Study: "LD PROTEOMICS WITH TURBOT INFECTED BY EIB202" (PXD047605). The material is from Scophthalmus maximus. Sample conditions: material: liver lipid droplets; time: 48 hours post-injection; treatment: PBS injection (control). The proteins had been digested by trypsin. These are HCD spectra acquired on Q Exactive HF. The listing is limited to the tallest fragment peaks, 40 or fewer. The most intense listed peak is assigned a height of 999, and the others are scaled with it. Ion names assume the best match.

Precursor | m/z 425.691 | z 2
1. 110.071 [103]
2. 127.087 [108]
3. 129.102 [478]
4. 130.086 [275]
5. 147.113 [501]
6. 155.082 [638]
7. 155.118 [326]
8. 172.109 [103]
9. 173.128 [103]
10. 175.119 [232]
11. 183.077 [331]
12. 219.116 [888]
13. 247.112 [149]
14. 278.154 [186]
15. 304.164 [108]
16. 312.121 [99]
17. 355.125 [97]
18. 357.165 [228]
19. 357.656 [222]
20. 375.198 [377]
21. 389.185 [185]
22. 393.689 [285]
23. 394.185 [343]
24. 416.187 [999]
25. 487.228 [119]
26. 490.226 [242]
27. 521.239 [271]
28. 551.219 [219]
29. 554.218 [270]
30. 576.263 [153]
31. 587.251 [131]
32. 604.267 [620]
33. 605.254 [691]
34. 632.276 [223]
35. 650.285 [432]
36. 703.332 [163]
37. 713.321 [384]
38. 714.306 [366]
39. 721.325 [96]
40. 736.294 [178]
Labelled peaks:
y1 175.119
y2 304.164
y3 375.198
y4 490.226
y5 604.267
y6 703.332
b2 247.112
a2 219.116
precursor-CH4SO²⁺ 393.689
What it could be:
1. M[+15.9949]VNDAER (almost certain)
Modified residues: oxidation on M1 | Theoretical neutral mass: 849.3651 Da | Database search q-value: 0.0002